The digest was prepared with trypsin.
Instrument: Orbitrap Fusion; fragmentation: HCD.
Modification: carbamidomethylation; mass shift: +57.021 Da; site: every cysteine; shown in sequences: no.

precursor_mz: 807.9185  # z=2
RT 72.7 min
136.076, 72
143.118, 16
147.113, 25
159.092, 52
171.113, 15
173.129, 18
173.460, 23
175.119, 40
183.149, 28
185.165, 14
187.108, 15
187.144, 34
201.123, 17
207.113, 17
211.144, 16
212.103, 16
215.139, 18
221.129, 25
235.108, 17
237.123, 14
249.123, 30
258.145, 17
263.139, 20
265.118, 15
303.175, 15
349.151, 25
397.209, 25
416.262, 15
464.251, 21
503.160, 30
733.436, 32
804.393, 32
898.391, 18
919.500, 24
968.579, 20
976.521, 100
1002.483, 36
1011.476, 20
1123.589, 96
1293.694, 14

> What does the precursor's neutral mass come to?
1613.822 Da; that is (m/z − 1.00728) times 2.

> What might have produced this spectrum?
1. FSSGLFGGEGFILQR: 99%

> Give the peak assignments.
175.119 -> y1; 207.113 -> a2; 235.108 -> b2; 258.145 -> internal SGL; 303.175 -> y2; 416.262 -> y3; 733.436 -> y6; 919.500 -> y8; 976.521 -> y9; 1123.589 -> y10; 1293.694 -> y12

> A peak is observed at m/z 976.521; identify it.
The peak at m/z 976.521 belongs to y9, i.e. the last 9 residues (GGEGFILQR), charge 1+.